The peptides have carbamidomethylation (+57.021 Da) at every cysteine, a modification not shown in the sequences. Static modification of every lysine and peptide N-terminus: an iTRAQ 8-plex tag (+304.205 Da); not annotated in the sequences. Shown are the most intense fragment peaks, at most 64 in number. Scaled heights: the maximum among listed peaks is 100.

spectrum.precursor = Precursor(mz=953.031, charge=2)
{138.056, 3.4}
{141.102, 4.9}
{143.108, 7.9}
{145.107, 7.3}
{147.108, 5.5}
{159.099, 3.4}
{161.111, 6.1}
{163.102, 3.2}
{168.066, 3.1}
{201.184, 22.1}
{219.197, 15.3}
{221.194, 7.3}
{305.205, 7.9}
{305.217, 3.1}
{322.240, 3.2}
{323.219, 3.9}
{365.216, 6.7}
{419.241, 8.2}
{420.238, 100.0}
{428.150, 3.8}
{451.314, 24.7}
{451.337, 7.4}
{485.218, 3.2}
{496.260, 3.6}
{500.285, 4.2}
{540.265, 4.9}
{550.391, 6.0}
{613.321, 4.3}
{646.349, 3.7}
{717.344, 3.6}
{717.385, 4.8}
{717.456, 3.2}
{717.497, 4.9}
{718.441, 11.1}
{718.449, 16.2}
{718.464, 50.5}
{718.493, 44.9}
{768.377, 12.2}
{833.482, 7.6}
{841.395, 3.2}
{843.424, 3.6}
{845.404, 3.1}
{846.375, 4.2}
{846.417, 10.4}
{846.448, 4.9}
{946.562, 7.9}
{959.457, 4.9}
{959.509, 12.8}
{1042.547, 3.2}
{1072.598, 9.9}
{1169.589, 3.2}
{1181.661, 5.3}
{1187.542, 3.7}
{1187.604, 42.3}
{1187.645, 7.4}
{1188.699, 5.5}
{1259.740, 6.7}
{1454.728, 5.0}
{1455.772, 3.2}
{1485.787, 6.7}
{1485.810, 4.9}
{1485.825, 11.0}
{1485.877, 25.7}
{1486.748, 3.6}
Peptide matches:
1. DPEAELIDPAVK (confidence 99%)
Modified residues: only the fixed ones; Monoisotopic mass: 1904.0716 Da; Share of listed intensity explained: 45%; Backbone bonds with an ion: 9 of 11; Protein's organism: Arachis hypogaea; Neutral mass: 1904.047 Da
Fragment annotation:
  420.238 b1
  451.314 y1
  540.265 internal-PEAEL
  550.391 y2
  717.385 b4
  718.464 y4
  846.417 b5
  959.509 b6
  1072.598 b7
  1169.589 b8-H2O
  1187.604 b8
  1188.699 y8
  1259.740 y9
  1485.825 y11

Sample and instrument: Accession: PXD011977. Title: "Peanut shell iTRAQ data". Derived from Arachis hypogaea. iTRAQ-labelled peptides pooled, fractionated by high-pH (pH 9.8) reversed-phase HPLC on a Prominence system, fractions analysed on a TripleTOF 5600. Experimental condition: run type: fraction series; material: shell; extract: high-pH reversed-phase peptide fraction; itraq channels: mixed treatment conditions. The protease used was trypsin. Instrument = TripleTOF 5600.